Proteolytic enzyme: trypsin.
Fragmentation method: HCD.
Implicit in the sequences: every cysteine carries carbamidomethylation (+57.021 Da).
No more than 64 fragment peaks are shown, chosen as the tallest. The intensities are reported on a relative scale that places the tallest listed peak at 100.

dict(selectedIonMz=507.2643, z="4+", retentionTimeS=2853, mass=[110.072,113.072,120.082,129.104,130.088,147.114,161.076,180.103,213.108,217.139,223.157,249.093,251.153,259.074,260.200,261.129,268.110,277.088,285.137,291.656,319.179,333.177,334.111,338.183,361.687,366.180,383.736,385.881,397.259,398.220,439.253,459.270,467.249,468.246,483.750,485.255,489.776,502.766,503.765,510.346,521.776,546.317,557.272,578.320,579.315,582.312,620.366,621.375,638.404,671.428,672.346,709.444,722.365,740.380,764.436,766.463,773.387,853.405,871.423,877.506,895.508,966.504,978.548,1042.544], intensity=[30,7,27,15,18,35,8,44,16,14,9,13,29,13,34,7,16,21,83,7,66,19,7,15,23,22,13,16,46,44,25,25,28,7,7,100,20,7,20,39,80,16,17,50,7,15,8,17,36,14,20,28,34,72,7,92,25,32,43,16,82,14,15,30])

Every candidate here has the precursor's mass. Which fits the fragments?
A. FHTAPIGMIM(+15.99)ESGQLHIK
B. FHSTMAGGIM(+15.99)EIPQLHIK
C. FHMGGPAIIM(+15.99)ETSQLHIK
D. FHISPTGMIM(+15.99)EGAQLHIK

D - FHISPTGMIM(+15.99)EGAQLHIK.

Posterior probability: 99%
Fragment assignments:
  110.072 immonium H
  120.082 immonium F
  129.104 y(1)-H2O
  130.088 y(1)-NH3
  147.114 y(1)
  223.157 internal-HI-CO
  249.093 internal-M(+15.99)E-CO
  251.153 internal-HI
  260.200 y(2)
  261.129 internal-IM(+15.99)
  277.088 internal-M(+15.99)E
  285.137 b(2)
  291.656 b(5)++
  333.177 b(6)-H2O++
  334.111 internal-M(+15.99)EG
  338.183 internal-HIS
  361.687 b(7)-H2O++
  383.736 y(7)++
  385.881 y(10)+++
  397.259 y(3)
  398.220 b(3)
  439.253 y(8)-H2O++
  467.249 b(4)-H2O
  483.750 b(9)-H2O++
  485.255 b(4)
  489.776 y(9)-CH4SO++
  502.766 precursor-H2O++++
  510.346 y(4)
  521.776 y(9)++
  546.317 y(10)-CH4SO++
  557.272 b(10)-H2O++
  578.320 y(10)++
  582.312 b(5)
  621.375 y(5)-NH3
  638.404 y(5)
  672.346 y(12)++
  709.444 y(6)
  722.365 b(7)-H2O
  740.380 b(7)
  766.463 y(7)
  853.405 b(8)-H2O
  871.423 b(8)
  877.506 y(8)-H2O
  895.508 y(8)
  966.504 b(9)-H2O
  978.548 y(9)-CH4SO
  1042.544 y(9)